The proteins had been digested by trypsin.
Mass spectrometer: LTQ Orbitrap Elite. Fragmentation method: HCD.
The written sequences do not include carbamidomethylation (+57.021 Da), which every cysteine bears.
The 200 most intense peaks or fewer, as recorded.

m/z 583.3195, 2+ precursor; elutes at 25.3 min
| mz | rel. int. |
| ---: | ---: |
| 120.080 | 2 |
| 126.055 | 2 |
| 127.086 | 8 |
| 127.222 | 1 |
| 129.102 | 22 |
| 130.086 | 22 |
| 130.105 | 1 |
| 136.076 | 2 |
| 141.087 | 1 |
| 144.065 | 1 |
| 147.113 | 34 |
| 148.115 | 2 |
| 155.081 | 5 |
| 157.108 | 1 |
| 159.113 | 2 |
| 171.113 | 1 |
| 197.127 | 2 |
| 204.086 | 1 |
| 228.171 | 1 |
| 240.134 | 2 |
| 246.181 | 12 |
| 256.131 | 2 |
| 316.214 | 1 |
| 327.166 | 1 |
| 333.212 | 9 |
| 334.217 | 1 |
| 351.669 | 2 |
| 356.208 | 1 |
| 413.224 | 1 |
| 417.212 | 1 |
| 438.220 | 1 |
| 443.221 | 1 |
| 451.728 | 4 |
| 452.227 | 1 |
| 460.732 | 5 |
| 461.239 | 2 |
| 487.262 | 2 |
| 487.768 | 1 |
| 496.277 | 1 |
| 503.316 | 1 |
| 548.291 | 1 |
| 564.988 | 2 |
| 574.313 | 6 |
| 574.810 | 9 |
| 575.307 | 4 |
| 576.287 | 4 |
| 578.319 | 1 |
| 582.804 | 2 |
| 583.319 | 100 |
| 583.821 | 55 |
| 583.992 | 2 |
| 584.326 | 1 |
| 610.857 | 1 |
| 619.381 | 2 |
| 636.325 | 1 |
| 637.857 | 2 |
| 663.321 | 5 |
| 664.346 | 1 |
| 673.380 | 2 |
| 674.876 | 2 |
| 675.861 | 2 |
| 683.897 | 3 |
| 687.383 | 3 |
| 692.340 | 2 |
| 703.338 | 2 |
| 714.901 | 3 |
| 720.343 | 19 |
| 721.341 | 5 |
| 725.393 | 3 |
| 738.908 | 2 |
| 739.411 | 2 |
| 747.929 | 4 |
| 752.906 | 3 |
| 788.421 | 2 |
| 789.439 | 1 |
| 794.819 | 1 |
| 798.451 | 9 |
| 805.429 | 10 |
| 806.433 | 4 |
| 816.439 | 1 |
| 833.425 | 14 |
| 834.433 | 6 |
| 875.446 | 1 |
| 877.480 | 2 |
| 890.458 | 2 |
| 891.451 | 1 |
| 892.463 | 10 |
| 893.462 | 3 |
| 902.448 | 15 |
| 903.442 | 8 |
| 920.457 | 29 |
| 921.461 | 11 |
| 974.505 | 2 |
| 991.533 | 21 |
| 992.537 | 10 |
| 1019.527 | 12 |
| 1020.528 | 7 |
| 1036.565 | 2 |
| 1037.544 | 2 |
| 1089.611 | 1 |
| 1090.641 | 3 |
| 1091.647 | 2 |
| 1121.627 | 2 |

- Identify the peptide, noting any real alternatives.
  RAQGYSGLSVK, probability 0.99

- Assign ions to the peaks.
  583.32: precursor^2
583.82: precursor^2+i
147.11: y1
920.46: b9
130.09: y1-17
129.10: y1-18
991.53: y10-18
720.34: b7
902.45: b9-18
833.43: b8
1019.53: b10
246.18: y2
921.46: b9+i
992.54: y10-18+i
805.43: a8
892.46: a9
574.81: precursor-17^2
333.21: y3
1020.53: b10+i
574.31: precursor-18^2
834.43: b8+i
721.34: b7+i
460.73: b9^2
663.32: b6
451.73: b9-18^2
576.29: b5
806.43: a8+i
575.31: precursor-17^2+i
893.46: a9+i
136.08: Y immonium
351.67: b7-18^2
148.12: y1+i
228.17: y2-18
584.33: precursor^2+2i
130.11: y1-18+i
334.22: y3+i
171.11: int(GL)
503.32: y5
452.23: b9-18^2+i
413.22: b4
417.21: b8^2
356.21: b3
548.29: a5

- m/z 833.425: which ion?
  What appears at m/z 833.425 is b8, namely the first 8 residues (RAQGYSGL), charge 1+.